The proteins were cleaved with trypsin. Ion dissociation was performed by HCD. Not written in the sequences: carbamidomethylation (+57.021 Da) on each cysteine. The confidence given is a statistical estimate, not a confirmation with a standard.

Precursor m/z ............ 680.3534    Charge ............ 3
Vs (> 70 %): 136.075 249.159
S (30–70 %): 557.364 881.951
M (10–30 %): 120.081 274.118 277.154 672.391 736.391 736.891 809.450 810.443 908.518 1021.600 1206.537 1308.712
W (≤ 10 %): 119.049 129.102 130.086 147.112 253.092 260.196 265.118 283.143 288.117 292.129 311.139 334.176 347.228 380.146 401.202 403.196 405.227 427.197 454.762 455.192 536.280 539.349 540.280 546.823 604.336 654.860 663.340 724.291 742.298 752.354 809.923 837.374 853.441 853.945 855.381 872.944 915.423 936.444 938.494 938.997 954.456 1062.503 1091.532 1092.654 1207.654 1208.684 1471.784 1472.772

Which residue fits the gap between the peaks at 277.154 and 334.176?
A residue mass of 57.021, that of glycine (G), matches the observed gap of 57.022.

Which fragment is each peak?
147.112 [y1], 260.196 [y2], 347.228 [y3], 557.364 [y5], 672.391 [y6], 809.450 [y7], 405.227 [y7++], 908.518 [y8], 454.762 [y8++], 1021.600 [y9], 546.823 [y10++], 1207.654 [y11], 604.336 [y11++], 1308.712 [y12], 654.860 [y12++], 1471.784 [y13], 736.391 [y13++], 809.923 [y14++], 853.441 [y15++], 881.951 [y16++], 938.494 [y17++], 277.154 [b2], 334.176 [b3], 129.102 [y1-H2O], 130.086 [y1-NH3], 539.349 [y5-H2O], 872.944 [y16-H2O++], 403.196 [b4-H2O], 249.159 [a2], 253.092 [internal HD], 265.118 [internal YT], 274.118 [internal GSF-H2O], 283.143 [internal FY-CO], 288.117 [internal TDA], 292.129 [internal GSF], 311.139 [internal FY], 380.146 [internal YTD], 401.202 [internal TDAL], 455.192 [internal GSFY], 120.081 [imm. F], 136.075 [imm. Y], 736.891 [y13++ isotope], 853.945 [y15++ isotope], 938.997 [y17++ isotope]

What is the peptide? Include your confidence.
YLGSFYTDALVHDPLSLK
Certainty: 0.99